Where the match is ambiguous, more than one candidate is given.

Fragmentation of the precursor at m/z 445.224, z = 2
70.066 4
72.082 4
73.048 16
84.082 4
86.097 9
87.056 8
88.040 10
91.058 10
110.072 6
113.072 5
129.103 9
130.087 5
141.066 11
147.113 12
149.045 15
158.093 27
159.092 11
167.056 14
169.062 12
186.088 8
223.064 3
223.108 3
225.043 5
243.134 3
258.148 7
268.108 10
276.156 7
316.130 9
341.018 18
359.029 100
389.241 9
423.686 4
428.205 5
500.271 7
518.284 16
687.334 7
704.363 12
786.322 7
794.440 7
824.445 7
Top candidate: NAWEIEK (high, 99%)
Formula: C40H60N10O13; Theoretical neutral mass: 888.4341 Da; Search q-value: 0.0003; Protein match: PRO11 (pro11, A0A8S8ZGG8); Residues: 53-59; Species: Sordaria macrospora; Order not shown by the fragments: N1-A2
Annotation: 158.093 -> a2 | 518.284 -> y4 | 704.363 -> y5 | 169.062 -> b2-17 | 147.113 -> y1 | 159.092 -> W immonium | 86.097 -> L/I immonium | 129.103 -> y1-18 | 389.241 -> y3 | 186.088 -> b2 | 87.056 -> a1 | 276.156 -> y2 | 500.271 -> y4-18 | 258.148 -> y2-18 | 687.334 -> y5-17 | 130.087 -> y1-17 | 84.082 -> K-17 immonium

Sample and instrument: Sample from Sordaria macrospora. The study establishes TurboID-based proximity labeling (BioID) in the filamentous fungus Sordaria macrospora, using the STRIPAK complex interactor SCI1 as bait. Four biological replicates of a deletion strain complemented with SCI1-TurboID and four of a control strain expressing free TurboID were biotin-boosted, and biotinylated proteins were affinity-enriched and quantified label-free. The enzyme used for digestion was trypsin. The peptides were measured on Q Exactive HF. Fragment m/z values are singly charged equivalents where a charge could be assigned, and as recorded otherwise.